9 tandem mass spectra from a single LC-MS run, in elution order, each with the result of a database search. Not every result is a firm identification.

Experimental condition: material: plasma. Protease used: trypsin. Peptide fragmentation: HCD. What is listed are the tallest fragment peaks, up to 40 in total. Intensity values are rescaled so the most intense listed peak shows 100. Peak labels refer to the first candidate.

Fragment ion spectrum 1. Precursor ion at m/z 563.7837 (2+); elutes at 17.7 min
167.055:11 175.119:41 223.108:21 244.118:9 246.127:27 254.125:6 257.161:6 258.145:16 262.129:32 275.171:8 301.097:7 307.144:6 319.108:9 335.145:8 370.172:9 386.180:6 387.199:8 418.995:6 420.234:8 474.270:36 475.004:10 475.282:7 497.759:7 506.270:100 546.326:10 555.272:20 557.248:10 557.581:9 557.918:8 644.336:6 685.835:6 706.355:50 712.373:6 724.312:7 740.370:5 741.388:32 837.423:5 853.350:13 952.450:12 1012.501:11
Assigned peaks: 175.119 = y1, 387.199 = y3, 644.336 = y6, 741.388 = y7, 506.270 = y9^2+, 386.180 = b3, 740.370 = b7, 837.423 = b8, 952.450 = b9, 370.172 = y3-NH3, 497.759 = y9-NH3^2+, 712.373 = a7, 555.272 = parent-NH3^2+, 258.145 = SGI internal
Leading candidate: N[+0.9840]NRPSGIPDR - 0.98
Mods: deamidation on N1

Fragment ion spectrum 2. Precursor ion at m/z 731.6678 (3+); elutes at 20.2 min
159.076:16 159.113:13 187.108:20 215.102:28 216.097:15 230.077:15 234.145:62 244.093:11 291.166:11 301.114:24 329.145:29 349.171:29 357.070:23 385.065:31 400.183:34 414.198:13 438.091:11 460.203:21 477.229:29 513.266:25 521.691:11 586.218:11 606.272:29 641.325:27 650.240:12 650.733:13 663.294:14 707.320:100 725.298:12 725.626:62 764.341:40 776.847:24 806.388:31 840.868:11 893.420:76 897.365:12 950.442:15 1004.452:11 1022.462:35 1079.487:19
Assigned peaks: no assignments
Leading candidate: no reliable match

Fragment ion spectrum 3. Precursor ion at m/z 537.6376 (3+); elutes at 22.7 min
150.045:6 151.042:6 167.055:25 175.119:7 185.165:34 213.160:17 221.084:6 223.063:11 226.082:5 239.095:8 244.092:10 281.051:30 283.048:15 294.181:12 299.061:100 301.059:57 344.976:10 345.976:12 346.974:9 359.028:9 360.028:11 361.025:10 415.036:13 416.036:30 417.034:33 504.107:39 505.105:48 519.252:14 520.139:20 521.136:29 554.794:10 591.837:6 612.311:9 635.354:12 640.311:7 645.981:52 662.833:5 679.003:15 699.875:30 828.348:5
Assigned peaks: 175.119 = y1, 591.837 = y12^2+, 635.354 = y13^2+, 699.875 = y14^2+, 213.160 = b2, 185.165 = a2
Leading candidate: LVESGGGVVQPGRSLR - 0.85
Mods: none

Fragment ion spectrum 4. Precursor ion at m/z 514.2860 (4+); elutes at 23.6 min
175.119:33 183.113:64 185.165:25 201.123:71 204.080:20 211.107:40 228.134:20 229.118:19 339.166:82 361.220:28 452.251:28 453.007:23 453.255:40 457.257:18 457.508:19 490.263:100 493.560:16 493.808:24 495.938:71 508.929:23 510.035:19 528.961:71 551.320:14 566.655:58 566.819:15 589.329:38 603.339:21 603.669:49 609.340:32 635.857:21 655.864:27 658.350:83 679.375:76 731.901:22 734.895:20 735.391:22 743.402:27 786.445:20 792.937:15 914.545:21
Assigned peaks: 175.119 = y1, 658.350 = y6, 786.445 = y7, 914.545 = y8, 635.857 = y12^2+, 679.375 = y13^2+, 453.255 = y13^3+, 743.402 = y14^2+, 495.938 = y14^3+, 792.937 = y15^2+, 528.961 = y15^3+, 566.655 = y16^3+, 609.340 = y17^3+, 457.257 = y17^4+, 229.118 = b2, 734.895 = y14-NH3^2+, 211.107 = b2-H2O, 339.166 = b3-H2O, 452.251 = b4-H2O, 551.320 = b5-H2O, 201.123 = a2, 228.134 = VQ internal, 457.508 = y17^4+ iso1, 735.391 = y14-NH3^2+ iso1
Leading candidate: EVQLVQSGAEVKKPGESLR - 0.99
Mods: none

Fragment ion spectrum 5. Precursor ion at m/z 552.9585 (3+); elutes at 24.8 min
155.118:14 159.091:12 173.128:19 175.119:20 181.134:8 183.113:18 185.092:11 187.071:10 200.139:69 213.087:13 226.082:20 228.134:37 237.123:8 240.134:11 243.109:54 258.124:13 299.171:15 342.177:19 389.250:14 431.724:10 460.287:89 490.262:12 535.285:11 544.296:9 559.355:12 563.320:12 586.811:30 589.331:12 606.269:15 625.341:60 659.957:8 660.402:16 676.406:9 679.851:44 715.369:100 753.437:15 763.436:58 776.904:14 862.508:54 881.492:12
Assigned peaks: 175.119 = y1, 625.341 = y6, 753.437 = y7, 881.492 = y8, 586.811 = y10^2+, 679.851 = y11^2+, 715.369 = y12^2+, 228.134 = b2, 299.171 = b3, 200.139 = a2, 258.124 = AW internal, 606.269 = WYQQ internal, 159.091 = Imm-W
Leading candidate: NLAWYQQKPGQAPR - 0.99
Mods: none

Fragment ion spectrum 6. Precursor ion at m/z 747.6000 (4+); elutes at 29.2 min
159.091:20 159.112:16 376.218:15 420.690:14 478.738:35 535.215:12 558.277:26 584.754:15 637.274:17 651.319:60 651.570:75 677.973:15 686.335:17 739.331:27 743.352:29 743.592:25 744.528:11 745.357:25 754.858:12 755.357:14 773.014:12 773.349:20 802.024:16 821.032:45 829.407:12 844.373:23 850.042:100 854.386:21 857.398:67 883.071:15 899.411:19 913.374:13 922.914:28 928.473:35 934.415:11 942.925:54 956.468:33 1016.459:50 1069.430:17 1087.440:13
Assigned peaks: 376.218 = y3, 754.858 = y12^2+, 899.411 = y15^2+, 942.925 = y16^2+, 1016.459 = y17^2+, 677.973 = y17^3+, 558.277 = b4, 686.335 = b5, 743.352 = b6, 857.398 = b7, 956.468 = b8, 478.738 = b8^2+, 773.349 = y6-NH3, 934.415 = y16-NH3^2+, 420.690 = b7-NH3^2+, 829.407 = a7, 928.473 = a8, 159.091 = Imm-W, 755.357 = y12^2+ iso1
Leading candidate: SRWQQGNVFSCSVMHEALHNHYTQK - 0.90
Mods: none

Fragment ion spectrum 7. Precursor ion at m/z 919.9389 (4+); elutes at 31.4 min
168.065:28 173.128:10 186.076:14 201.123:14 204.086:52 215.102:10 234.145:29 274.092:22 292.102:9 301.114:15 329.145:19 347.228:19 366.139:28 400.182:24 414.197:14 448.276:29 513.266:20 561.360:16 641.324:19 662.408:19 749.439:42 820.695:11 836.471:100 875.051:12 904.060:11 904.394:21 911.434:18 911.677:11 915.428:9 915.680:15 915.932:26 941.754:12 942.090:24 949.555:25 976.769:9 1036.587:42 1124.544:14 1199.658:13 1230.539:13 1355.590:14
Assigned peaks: 234.145 = y2, 347.228 = y3, 448.276 = y4, 561.360 = y5, 662.408 = y6, 749.439 = y7, 836.471 = y8, 949.555 = y9, 1036.587 = y10, 1199.658 = y11, 1124.544 = y20^2+, 215.102 = b2, 329.145 = b3, 400.182 = b4, 513.266 = b5, 641.324 = b6, 1230.539 = b23-H2O^2+, 1355.590 = b25-H2O^2+, 915.428 = parent-H2O^4+, 915.680 = parent-NH3^4+, 173.128 = VT-CO internal, 201.123 = VT internal, 301.114 = DNA internal, 414.197 = DNAL internal, 915.932 = parent-NH3^4+ iso1
Leading candidate: VDNALQSGNSQESVTEQDSK[+57.0215]DSTYSLSSTLTLSK - 0.25; or VDNALQSGNSQESVTE[+57.0215]QDSKDSTYSLSSTLTLSK - 0.05

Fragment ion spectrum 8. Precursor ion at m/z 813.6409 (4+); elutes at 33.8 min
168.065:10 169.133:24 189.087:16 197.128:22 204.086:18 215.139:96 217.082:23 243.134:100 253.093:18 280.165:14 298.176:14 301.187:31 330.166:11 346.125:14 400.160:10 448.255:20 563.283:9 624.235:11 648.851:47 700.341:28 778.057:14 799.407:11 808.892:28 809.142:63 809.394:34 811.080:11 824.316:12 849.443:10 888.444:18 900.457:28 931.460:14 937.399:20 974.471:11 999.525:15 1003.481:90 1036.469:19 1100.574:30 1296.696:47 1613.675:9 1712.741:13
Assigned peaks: 301.187 = y3, 448.255 = y4, 563.283 = y5, 700.341 = y6, 799.407 = y7, 900.457 = y8, 999.525 = y9, 1100.574 = y10, 1296.696 = y12, 648.851 = y12^2+, 243.134 = b2, 330.166 = b3, 215.139 = a2, 809.142 = parent-H2O^4+, 169.133 = VP-CO internal, 189.087 = ES-CO internal, 197.128 = VP internal, 217.082 = ES internal, 253.093 = HD internal, 280.165 = PVT-H2O internal, 298.176 = PVT internal, 346.125 = ESE internal, 400.160 = HDF internal, 809.394 = parent-H2O^4+ iso1
Leading candidate: LESEETMVLEAHDAQ[+0.9840]GDVPVTVTVHDFPGK - 0.65

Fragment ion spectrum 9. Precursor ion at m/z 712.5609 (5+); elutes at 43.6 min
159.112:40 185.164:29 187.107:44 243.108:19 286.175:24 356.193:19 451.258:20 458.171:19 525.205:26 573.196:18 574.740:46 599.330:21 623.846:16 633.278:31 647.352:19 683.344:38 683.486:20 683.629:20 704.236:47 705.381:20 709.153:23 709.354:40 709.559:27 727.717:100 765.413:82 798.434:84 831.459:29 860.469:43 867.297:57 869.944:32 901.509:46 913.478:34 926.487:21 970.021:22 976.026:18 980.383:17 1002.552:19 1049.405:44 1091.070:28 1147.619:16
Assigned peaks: 705.381 = y6, 901.509 = y8, 451.258 = y8^2+, 1002.552 = y9, 913.478 = y15^2+, 970.021 = y16^2+, 1091.070 = y18^2+, 727.717 = y18^3+, 1147.619 = y19^2+, 765.413 = y19^3+, 798.434 = y20^3+, 831.459 = y21^3+, 860.469 = y22^3+, 704.236 = b6, 867.297 = b7, 980.383 = b8, 1049.405 = b9-H2O, 709.153 = parent-NH3^5+, 159.112 = SV-CO internal, 187.107 = SV internal, 243.108 = NQ internal, 286.175 = SVV internal, 356.193 = LNQ internal, 458.171 = PC[+57.0215]AE internal, 573.196 = PC[+57.0215]AED internal, 709.354 = parent-NH3^5+ iso1, 709.559 = parent-NH3^5+ iso2
Leading candidate: MPC[+57.0215]AEDYLSVVLNQLC[+57.0215]VLH[+57.0215]EKTPVSDRVTK - 0.20; or MPC[+57.0215]AEDYLSVVLNQLC[+57.0215]VLHEK[+57.0215]TPVSDRVTK - 0.15